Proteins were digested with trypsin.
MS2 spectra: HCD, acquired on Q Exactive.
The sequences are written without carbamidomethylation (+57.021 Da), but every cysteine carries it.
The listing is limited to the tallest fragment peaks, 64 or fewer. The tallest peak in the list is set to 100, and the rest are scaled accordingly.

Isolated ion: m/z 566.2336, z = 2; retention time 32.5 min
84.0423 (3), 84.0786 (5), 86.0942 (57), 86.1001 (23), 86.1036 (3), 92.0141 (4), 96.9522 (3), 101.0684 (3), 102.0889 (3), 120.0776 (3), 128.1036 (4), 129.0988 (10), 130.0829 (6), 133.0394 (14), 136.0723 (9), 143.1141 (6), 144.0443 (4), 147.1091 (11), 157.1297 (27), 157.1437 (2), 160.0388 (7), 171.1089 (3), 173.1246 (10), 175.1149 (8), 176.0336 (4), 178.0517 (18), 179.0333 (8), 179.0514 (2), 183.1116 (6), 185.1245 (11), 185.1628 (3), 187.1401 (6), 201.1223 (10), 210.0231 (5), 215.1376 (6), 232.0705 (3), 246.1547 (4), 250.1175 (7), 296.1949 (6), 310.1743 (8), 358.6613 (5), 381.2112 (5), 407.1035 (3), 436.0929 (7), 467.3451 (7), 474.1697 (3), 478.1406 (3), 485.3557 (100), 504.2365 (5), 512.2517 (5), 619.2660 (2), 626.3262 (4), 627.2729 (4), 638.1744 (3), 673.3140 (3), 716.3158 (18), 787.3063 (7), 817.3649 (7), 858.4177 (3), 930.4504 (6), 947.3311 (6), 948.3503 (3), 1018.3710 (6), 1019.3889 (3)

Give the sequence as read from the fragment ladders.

For precursor m/z 566.2336 and charge 2+: neutral mass 1130.453 Da.

y ladder from the C-terminus, baseline water + proton = 19.018:
y1 147.1091: +128.0913 = K
y2 310.1743: +163.0652 = Y
y3 381.2112: +71.0369 = A
y4 512.2517: +131.0405 = M
y5 627.2729: +115.0212 = D
y6 787.3063: +160.0334 = C(+57.02)
y7 947.3311: +160.0248 = C(+57.02)
y8 1018.3710: +71.0399 = A
From the end of the y ladder to the whole peptide (MH+): 113.09 = L/I

The peptide in the match is LACCDMAYK, at 1130.456 Da by calculation. The steps do not tell L from I, so the letters chosen there are not shown by the ladders.

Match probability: 99%
Peak annotations:
86.09  immonium L/I
157.13  a2
185.12  b2
147.11  y1
136.07  immonium Y
310.17  y2
787.31  y6
130.08  y1-NH3
947.33  y7
1018.37  y8
512.25  y4
381.21  y3
627.27  y5
474.17  y7^2
Probable second peptide in the scan: VTLTPDEEAR (2+), giving b2 201.12, y2 246.15, y4 504.24, y5 619.27, y6 716.32, y7 817.36, y8 930.45